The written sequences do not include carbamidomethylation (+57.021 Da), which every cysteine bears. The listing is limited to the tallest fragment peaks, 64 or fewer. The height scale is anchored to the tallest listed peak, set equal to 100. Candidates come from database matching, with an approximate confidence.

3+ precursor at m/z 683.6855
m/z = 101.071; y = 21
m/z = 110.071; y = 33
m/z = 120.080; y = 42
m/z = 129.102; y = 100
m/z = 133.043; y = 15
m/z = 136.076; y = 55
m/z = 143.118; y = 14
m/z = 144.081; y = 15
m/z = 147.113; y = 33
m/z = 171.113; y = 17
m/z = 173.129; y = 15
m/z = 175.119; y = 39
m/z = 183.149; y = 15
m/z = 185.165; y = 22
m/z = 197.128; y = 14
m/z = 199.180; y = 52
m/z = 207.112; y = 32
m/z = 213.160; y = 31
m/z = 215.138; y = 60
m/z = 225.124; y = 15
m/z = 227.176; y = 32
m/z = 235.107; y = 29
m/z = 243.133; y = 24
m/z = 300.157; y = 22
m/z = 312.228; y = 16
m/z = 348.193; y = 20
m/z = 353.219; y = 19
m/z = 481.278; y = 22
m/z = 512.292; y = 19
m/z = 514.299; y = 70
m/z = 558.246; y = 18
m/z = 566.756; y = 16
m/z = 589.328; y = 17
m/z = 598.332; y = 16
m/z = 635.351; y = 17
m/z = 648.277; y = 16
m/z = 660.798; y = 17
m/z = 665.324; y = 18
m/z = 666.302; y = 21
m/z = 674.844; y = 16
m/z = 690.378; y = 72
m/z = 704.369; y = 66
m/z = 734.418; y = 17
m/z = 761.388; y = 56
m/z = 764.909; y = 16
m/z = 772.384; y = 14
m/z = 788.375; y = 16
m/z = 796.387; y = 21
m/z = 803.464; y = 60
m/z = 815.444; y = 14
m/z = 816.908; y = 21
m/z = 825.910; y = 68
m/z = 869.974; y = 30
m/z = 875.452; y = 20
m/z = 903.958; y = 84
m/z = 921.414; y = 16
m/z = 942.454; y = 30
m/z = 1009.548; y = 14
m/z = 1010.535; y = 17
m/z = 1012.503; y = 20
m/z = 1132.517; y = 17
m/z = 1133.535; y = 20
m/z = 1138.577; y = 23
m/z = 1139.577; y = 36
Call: ELGVENPDIDRLADSLHR
How sure: high
Modified residues: none
Formula: C86H141N27O31
Calculated monoisotopic mass: 2048.0287 Da
Cleavages seen: 8 of 17
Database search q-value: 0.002
Observed mass: 2048.035 Da
Peak identities: 110.071 [Imm-H], 175.119 [y1], 215.138 [a2], 225.124 [b2-H2O], 243.133 [b2], 300.157 [b3], 512.292 [y4], 589.328 [y10-H2O++], 598.332 [y10++], 704.369 [y12++], 761.388 [y13++], 816.908 [y14-H2O++], 825.910 [y14++], 875.452 [y15++], 903.958 [y16++]

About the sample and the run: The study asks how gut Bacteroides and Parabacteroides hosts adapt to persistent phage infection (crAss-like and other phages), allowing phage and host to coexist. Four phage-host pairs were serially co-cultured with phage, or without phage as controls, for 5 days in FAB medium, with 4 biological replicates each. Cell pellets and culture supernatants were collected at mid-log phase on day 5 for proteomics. Protein digestion was performed with trypsin. The instrument in this experiment was Orbitrap Exploris 480; ions were fragmented by HCD.